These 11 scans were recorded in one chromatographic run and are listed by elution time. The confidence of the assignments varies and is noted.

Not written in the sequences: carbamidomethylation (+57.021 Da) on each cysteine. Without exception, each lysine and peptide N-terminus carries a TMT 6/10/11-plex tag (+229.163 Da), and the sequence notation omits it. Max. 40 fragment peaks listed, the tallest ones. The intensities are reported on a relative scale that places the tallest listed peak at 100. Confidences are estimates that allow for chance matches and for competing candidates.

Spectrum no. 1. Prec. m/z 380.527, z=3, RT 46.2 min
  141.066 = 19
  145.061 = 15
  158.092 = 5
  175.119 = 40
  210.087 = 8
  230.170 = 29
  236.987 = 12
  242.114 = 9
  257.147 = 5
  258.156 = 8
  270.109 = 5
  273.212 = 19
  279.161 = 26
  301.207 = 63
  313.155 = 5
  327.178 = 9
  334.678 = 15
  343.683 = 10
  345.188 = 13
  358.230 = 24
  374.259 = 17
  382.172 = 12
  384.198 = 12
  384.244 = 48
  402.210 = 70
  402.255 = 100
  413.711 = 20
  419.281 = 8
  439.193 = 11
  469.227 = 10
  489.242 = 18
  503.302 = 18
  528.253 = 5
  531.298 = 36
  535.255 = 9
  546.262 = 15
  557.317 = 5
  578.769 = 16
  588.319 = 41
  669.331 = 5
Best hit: no confident match

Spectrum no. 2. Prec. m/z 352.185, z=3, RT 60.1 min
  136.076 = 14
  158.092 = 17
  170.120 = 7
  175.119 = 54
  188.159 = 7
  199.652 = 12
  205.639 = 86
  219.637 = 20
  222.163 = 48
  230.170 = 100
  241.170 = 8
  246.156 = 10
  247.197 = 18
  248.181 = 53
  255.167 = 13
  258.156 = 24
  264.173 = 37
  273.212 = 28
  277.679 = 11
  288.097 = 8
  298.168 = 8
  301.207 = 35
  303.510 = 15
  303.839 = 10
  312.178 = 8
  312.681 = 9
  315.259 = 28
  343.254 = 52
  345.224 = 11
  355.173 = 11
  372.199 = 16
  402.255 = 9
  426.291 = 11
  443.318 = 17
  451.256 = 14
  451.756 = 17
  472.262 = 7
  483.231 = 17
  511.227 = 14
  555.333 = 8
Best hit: none found

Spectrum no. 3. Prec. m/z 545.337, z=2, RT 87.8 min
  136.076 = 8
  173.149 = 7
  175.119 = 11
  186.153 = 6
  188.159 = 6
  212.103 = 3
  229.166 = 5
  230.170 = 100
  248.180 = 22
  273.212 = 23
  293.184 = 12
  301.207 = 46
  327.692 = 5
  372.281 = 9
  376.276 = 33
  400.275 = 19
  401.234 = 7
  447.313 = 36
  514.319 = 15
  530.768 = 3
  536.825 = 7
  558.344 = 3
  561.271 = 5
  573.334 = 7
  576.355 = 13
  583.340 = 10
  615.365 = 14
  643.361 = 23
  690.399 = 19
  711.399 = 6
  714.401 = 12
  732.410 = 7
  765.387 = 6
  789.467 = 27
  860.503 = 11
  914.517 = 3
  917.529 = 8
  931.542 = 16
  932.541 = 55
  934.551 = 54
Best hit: AAAAEAK [0.30]; another sequence or form [0.70]
Explained peaks: 376.276 -> y1+; 447.313 -> y2+; 576.355 -> y3+; 789.467 -> y6+; 301.207 -> b1+; 514.319 -> b4+; 643.361 -> b5+; 714.401 -> b6+; 558.344 -> y3-H2O+; 273.212 -> a1+; 615.365 -> a5+; 536.825 -> precursor-NH3++; 230.170 -> intact tag

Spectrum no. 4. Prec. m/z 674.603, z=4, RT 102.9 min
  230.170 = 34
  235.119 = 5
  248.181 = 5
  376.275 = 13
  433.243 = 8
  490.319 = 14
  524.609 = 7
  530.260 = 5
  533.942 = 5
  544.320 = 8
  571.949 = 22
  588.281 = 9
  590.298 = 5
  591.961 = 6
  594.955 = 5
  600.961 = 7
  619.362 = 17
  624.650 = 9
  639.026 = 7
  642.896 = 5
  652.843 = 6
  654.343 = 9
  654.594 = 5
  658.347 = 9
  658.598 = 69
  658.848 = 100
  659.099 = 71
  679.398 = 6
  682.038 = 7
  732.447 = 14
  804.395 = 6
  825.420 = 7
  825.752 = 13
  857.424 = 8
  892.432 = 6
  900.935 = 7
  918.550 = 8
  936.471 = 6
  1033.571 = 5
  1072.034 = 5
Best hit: ENDKTEEM[Oxidation]PNDSVLENK [0.90]
Theoretical neutral mass: 2694.3627 Da
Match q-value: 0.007
Organism: Homo sapiens
Stretches of unproven order: E1-D3, K4-E7, M8-N10, S12-V13
Explained peaks: 376.275 -> y1+; 490.319 -> y2+; 619.362 -> y3+; 732.447 -> y4+; 918.550 -> y6+; 1033.571 -> y7+; 588.281 -> b3+; 652.843 -> b7++; 658.598 -> precursor-CH4SO++++; 230.170 -> intact tag; 658.848 -> precursor-CH4SO++++ isotope; 659.099 -> precursor-CH4SO++++ 2nd isotope

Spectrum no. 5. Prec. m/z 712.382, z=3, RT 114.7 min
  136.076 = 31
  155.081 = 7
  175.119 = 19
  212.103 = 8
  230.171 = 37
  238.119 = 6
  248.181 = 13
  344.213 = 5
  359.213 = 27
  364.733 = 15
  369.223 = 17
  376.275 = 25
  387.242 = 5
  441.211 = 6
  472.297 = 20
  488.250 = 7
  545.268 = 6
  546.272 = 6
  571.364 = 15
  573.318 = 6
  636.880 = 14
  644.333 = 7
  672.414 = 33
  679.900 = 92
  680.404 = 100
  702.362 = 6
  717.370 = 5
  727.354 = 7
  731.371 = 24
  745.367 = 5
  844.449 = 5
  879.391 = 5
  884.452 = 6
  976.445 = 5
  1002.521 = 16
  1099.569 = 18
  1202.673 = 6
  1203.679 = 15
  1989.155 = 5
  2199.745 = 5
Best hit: no reliable match

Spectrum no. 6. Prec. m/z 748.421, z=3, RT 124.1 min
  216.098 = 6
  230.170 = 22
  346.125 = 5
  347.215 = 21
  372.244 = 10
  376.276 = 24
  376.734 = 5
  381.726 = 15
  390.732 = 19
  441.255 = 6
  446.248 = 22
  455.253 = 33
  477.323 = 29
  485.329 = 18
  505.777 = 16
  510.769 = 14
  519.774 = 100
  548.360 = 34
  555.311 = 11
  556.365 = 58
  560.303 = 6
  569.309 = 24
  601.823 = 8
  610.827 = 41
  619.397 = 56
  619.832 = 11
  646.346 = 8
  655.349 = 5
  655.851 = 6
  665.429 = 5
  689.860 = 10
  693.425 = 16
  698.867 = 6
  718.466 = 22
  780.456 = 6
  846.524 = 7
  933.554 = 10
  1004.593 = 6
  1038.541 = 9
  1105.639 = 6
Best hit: no peptide assigned

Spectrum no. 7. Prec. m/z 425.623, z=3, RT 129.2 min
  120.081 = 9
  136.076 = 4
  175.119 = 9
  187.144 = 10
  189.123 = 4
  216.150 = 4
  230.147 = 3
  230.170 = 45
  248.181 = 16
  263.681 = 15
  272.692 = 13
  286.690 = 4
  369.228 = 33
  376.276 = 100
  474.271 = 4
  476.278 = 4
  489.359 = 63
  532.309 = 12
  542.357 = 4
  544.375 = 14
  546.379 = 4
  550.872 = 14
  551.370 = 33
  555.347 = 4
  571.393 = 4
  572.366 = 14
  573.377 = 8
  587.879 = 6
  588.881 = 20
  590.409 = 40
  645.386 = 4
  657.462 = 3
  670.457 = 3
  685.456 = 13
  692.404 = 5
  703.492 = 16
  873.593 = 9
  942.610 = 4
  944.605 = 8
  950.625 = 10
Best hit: none found

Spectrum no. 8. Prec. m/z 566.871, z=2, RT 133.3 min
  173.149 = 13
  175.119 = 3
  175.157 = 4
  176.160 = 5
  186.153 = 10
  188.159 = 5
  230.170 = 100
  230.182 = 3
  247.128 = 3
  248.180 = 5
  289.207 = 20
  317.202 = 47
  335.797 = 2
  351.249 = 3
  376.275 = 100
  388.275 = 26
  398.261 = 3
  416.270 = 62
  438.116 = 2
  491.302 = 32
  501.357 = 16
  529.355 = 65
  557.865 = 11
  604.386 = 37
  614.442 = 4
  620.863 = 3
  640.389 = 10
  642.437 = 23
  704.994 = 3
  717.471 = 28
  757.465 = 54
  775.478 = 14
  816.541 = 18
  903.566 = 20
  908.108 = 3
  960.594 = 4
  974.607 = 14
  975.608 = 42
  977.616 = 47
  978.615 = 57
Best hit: no reliable match

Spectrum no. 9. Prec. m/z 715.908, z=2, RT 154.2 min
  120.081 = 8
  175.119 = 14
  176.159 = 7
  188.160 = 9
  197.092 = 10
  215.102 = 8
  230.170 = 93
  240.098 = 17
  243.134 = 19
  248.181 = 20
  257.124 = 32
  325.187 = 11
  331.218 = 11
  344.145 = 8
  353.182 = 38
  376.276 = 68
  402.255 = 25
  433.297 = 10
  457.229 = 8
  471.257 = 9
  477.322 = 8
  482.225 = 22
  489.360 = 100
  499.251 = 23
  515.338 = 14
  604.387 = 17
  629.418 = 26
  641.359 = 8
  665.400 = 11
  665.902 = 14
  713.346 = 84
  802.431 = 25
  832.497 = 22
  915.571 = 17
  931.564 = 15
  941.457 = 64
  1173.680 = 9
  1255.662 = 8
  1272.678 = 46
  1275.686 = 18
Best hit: unidentified

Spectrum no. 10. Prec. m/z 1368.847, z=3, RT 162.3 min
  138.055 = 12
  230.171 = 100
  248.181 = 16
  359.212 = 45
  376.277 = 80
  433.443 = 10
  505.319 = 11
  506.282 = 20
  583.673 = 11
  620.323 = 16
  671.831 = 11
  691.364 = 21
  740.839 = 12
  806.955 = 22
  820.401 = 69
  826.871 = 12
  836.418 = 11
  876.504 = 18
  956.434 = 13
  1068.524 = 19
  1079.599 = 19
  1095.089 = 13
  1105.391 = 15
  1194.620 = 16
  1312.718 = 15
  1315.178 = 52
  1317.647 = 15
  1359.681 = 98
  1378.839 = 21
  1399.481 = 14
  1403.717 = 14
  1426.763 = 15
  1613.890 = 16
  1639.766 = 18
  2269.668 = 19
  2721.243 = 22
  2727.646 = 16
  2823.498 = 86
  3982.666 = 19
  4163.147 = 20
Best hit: no peptide assigned

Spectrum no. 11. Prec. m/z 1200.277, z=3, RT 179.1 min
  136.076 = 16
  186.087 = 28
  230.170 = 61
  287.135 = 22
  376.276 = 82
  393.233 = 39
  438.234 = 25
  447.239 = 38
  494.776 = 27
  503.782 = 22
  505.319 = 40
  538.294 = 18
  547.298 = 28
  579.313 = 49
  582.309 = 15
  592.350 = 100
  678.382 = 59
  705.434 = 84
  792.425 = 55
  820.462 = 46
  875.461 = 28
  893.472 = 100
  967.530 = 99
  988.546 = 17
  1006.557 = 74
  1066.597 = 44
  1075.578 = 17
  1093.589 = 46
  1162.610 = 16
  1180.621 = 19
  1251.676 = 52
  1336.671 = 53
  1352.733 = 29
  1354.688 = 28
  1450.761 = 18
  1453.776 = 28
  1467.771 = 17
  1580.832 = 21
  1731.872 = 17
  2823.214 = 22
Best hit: no confident match

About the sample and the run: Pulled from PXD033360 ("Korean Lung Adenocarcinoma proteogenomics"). Sample from Homo sapiens. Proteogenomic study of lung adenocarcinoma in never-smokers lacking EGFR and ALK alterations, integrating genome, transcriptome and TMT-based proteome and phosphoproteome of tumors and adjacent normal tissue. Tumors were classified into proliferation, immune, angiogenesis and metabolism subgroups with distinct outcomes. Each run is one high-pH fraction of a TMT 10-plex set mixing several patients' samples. Sample details: material: lung tissue; clinical group: never-smoker lung adenocarcinoma without EGFR or ALK alteration; extract: tryptic peptides, high-pH reversed-phase fraction, global proteome; fraction: 14. enzyme=trypsin. Instrument = Q Exactive; fragmentation = HCD.